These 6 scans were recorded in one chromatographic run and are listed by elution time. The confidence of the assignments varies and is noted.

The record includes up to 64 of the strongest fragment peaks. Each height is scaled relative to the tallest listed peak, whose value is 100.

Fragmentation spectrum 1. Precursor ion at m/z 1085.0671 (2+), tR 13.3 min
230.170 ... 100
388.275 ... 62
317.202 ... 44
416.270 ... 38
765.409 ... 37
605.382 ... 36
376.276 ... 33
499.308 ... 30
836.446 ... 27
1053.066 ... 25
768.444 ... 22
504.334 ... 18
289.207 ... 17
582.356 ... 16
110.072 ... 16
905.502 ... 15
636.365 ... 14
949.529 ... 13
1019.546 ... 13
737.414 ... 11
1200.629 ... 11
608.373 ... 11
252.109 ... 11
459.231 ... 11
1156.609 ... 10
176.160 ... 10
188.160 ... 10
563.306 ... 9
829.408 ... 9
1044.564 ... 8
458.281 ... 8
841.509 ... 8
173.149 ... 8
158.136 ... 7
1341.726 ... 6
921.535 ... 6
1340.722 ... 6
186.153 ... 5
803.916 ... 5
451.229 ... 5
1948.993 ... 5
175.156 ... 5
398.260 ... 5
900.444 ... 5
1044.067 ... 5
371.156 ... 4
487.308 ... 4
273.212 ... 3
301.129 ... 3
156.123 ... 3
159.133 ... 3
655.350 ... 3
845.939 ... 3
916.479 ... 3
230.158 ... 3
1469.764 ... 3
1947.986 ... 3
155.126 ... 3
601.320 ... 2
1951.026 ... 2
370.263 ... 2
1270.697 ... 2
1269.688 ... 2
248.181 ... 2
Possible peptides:
- (+229.16)-SVM(+15.99)HEALHNHYTQK(+229.16), 99%
Fragment annotation: 230.170 = intact tag, 388.275 = a2, 317.202 = b1, 416.270 = b2, 765.409 = b5-64, 605.382 = y3, 376.276 = y1, 499.308 = b3-64, 836.446 = b6-64, 1053.066 = precursor-64^2+, 768.444 = y4, 504.334 = y2, 289.207 = a1, 110.072 = imm(H), 905.502 = y5, 636.365 = b4-64, 949.529 = b7-64, 1019.546 = y6, 1200.629 = b9-64, 252.109 = HN internal, 1156.609 = y7, 563.306 = b3, 829.408 = b5, 1341.726 = y9 13C, 1340.722 = y9, 803.916 = y11^2+, 451.229 = HEAL internal, 398.260 = b2-18, 900.444 = b6, 487.308 = y2-17, 301.129 = HY internal, 1469.764 = y10, 1270.697 = y8 13C, 1269.688 = y8

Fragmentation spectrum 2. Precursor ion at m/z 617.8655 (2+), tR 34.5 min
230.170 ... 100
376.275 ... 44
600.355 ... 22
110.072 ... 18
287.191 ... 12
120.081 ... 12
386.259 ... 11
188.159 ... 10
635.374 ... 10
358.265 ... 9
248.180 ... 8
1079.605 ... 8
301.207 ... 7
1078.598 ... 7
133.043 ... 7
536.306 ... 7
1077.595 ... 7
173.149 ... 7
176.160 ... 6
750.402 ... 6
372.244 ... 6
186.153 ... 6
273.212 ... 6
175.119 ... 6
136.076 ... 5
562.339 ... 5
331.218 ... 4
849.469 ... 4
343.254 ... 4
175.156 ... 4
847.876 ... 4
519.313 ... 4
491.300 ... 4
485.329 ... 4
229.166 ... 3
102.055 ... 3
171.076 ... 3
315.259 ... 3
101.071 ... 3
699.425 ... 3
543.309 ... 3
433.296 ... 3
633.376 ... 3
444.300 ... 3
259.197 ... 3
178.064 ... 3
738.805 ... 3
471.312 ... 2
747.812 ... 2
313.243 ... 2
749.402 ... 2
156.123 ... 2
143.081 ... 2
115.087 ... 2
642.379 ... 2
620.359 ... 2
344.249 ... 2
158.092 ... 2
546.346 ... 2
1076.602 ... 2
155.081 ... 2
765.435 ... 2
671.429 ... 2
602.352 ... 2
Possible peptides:
- (+229.16)-GVVDVC(+57.02)K(+229.16), 99%
Fragment annotation: 230.170 = intact tag, 376.275 = y1, 600.355 = b4, 287.191 = b1, 386.259 = b2, 635.374 = y3, 358.265 = a2, 133.043 = imm(C(cam)), 536.306 = y2, 750.402 = y4, 849.469 = y5, 485.329 = b3, 699.425 = b5, 259.197 = a1, 671.429 = a5

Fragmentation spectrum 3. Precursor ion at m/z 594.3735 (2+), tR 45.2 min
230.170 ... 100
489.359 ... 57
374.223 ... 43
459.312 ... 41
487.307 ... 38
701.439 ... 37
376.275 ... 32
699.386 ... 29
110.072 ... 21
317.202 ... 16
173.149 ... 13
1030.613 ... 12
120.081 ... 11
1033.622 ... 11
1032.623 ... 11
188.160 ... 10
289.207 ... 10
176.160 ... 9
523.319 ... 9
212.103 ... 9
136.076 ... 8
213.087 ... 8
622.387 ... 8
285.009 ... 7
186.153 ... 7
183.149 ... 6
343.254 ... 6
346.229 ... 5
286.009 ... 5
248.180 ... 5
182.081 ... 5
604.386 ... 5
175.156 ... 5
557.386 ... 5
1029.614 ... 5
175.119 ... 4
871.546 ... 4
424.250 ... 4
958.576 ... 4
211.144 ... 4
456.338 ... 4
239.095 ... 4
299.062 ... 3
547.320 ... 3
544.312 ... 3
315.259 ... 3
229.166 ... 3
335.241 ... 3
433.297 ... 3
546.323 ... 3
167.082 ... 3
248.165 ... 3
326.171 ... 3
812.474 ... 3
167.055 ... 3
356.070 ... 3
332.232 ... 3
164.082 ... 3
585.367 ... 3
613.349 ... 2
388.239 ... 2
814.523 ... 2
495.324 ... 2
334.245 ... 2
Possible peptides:
- (+229.16)-SGLPDLK(+229.16), 99%
Fragment annotation: 230.170 = intact tag, 489.359 = y2, 374.223 = b2, 459.312 = a3, 487.307 = b3, 701.439 = y4, 376.275 = y1, 699.386 = b5, 317.202 = b1, 289.207 = a1, 213.087 = PD internal, 183.149 = LP-28 internal, 346.229 = a2, 604.386 = y3, 871.546 = y6, 211.144 = LP internal, 326.171 = LPD internal, 812.474 = b6, 585.367 = precursor-18^2+, 814.523 = y5

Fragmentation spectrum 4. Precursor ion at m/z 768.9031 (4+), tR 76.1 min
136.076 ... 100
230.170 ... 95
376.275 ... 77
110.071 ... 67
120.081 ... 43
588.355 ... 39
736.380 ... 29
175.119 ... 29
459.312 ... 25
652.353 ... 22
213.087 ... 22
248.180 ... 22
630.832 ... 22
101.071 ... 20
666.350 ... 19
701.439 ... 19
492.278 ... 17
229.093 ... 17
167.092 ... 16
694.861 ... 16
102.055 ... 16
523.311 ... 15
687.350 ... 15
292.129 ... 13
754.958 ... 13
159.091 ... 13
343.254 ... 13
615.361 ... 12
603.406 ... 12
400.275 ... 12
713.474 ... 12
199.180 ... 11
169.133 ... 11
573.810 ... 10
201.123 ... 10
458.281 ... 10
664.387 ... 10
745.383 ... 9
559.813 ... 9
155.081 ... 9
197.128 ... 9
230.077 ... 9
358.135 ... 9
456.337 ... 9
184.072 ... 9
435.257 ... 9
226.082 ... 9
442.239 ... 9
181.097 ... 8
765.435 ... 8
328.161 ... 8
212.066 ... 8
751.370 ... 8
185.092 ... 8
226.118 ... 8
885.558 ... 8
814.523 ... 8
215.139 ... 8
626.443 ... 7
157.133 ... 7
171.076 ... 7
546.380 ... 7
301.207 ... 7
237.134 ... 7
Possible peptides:
- (+229.16)-IIFHENYNAGTYQNDIALIEM(+15.99)K(+229.16) picked at isotope +1, 95%
Fragment annotation: 136.076 = imm(Y), 230.170 = intact tag, 376.275 = y1, 110.071 = imm(H), 120.081 = imm(F), 588.355 = y3-64, 736.380 = b11-18^2+, 459.312 = y2-64, 652.353 = y3, 630.832 = b8^2+, 101.071 = imm(Q), 666.350 = b9^2+, 701.439 = y4-64, 492.278 = b6^2+, 694.861 = b10^2+, 102.055 = imm(E), 523.311 = y2, 292.129 = YQ internal, 343.254 = b1, 603.406 = b3, 573.810 = b7^2+, 745.383 = b11^2+, 230.077 = ND internal, 358.135 = QND internal, 456.337 = b2, 435.257 = b5^2+, 765.435 = y4, 885.558 = y6-64, 814.523 = y5-64

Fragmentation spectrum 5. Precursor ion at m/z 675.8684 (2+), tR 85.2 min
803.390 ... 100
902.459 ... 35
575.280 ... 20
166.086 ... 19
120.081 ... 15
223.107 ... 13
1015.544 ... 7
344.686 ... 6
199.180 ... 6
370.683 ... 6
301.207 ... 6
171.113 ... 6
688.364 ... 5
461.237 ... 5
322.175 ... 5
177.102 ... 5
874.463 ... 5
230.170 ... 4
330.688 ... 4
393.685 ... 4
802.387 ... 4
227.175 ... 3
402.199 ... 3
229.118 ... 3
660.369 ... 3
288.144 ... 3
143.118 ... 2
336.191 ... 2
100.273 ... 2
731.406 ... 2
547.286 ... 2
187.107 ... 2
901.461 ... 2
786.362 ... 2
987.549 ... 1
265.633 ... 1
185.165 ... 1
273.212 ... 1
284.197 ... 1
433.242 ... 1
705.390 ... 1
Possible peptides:
- (+229.16)-AC(+57.02)NLDVILGF, 99%
Fragment annotation: 803.390 = b5, 902.459 = b6, 575.280 = b3, 166.086 = y1, 120.081 = imm(F), 223.107 = y2, 1015.544 = b7, 199.180 = IL-28 internal, 301.207 = b1, 171.113 = LG internal, 688.364 = b4, 461.237 = b2, 874.463 = a6, 230.170 = intact tag, 227.175 = IL internal, 229.118 = LD internal, 660.369 = a4, 143.118 = LG-28 internal, 336.191 = y3, 547.286 = a3, 786.362 = b5-17, 987.549 = a7, 273.212 = a1, 284.197 = ILG internal, 433.242 = a2

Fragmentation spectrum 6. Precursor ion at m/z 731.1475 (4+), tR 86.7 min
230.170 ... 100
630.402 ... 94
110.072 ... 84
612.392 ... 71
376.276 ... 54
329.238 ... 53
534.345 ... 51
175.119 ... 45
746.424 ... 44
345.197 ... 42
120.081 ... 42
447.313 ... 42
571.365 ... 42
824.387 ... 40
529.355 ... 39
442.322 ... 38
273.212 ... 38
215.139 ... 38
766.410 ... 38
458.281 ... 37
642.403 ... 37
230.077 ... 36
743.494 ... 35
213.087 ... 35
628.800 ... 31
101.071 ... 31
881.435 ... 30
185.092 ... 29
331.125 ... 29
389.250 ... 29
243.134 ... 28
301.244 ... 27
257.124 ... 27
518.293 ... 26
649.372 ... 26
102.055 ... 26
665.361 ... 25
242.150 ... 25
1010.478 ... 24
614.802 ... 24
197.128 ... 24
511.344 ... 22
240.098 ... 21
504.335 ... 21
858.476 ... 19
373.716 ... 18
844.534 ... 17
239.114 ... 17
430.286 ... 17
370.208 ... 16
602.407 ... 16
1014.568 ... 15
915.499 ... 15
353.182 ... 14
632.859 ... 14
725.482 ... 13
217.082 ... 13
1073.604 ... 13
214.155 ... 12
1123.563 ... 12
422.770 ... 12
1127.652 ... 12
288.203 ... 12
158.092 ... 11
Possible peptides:
- (+229.16)-VISTITN(+0.98)NIQQIIEIEDTFETLR picked at isotope +1, 80%
Fragment annotation: 230.170 = intact tag, 630.402 = b4, 612.392 = b4-18, 329.238 = b1, 175.119 = y1, 120.081 = imm(F), 529.355 = b3, 442.322 = b2, 766.410 = y6, 101.071 = imm(Q), 881.435 = y7, 331.125 = TN(+0.98)N internal, 389.250 = y3, 301.244 = a1, 518.293 = y4, 102.055 = imm(E), 665.361 = y5, 1010.478 = y8, 511.344 = b3-18, 844.534 = b6, 370.208 = IQQ internal, 602.407 = a4, 725.482 = b5-18, 1073.604 = b8, 1123.563 = y9, 288.203 = y2, 158.092 = y1-17

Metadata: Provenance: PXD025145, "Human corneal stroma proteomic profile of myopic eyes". Species sampled: Homo sapiens. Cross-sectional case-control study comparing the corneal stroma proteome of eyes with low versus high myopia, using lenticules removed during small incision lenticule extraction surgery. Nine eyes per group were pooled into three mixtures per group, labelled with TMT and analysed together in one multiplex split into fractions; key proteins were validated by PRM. Sample details: run type: fraction series; material: corneal stroma tissue (surgical lenticule); clinical group: myopia; tmt channels: low myopia (3 pools) and high myopia (3 pools); fraction: fraction 8. Peptides were generated by digestion with trypsin. Instrument used: Q Exactive. Fragmentation used: HCD.